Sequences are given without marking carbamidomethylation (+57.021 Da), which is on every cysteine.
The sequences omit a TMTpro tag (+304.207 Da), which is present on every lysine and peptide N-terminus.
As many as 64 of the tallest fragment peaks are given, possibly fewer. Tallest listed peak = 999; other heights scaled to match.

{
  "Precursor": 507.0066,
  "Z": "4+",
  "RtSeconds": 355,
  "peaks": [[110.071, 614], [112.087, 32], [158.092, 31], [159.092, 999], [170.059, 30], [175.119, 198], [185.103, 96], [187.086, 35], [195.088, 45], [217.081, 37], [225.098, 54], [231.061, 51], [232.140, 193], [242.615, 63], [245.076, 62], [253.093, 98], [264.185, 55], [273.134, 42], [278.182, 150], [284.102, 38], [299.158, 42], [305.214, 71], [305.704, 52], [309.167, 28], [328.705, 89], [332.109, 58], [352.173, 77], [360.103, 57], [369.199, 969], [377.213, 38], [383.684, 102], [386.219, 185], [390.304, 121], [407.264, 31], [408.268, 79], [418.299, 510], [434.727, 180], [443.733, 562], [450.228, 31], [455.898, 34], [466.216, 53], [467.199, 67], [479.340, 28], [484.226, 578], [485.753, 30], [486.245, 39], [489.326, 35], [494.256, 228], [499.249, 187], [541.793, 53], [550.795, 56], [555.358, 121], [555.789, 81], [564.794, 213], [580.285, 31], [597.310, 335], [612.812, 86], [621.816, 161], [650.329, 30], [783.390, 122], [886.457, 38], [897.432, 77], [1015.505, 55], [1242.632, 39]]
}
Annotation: [(175.119, "y1 +R"), (232.140, "y2 +G"), (369.199, "y3 +H"), (185.103, "y3²⁺"), (484.226, "y4 +D"), (242.615, "y4²⁺"), (597.310, "y5 +L"), (299.158, "y5²⁺"), (783.390, "y6 +W"), (897.432, "y7 +N"), (418.299, "b1 +L"), (555.358, "b2 +H"), (278.182, "b2²⁺"), (328.705, "b3²⁺ +T"), (386.219, "b4²⁺ +D"), (886.457, "b5 +D"), (443.733, "b5²⁺"), (1015.505, "b6 +E"), (564.794, "b7²⁺ +L"), (1242.632, "b8 +N"), (621.816, "b8²⁺"), (158.092, "y1-NH3"), (352.173, "y3-NH3"), (466.216, "y4-H2O"), (467.199, "y4-NH3"), (580.285, "y5-NH3"), (383.684, "y6-NH3²⁺"), (377.213, "b4-H2O²⁺"), (434.727, "b5-H2O²⁺"), (499.249, "b6-H2O²⁺"), (555.789, "b7-H2O²⁺"), (612.812, "b8-H2O²⁺"), (390.304, "a1"), (195.088, "HG internal"), (217.081, "TD internal"), (225.098, "DH-CO internal"), (231.061, "DD internal"), (245.076, "DE internal"), (253.093, "DH internal"), (332.109, "TDD internal"), (360.103, "DDE internal"), (110.071, "Imm-H"), (112.087, "Imm-R-NH3"), (159.092, "Imm-W"), (305.214, "tag ion")]
Interpretation: LHTDDELNWLDHGR, 0.99
Modified residues: only the fixed ones; Calculated monoisotopic mass: 2024.0036 Da; Matched intensity: 89%; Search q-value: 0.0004; Source protein: Talin-1 (TLN1, Q9Y490); Observed mass: 2023.997 Da; Order not shown by the fragments: none

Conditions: The origin of the sample is Homo sapiens. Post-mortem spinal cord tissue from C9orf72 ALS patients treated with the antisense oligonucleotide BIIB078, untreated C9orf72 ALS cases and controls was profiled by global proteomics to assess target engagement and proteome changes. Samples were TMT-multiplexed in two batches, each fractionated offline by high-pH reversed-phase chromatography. Recorded for this sample: run type: fraction series; material: spinal cord tissue; extract: high-pH reversed-phase peptide fraction; fraction: 57. The protein sample was treated with trypsin for digestion. Acquisition: HCD on Orbitrap Astral.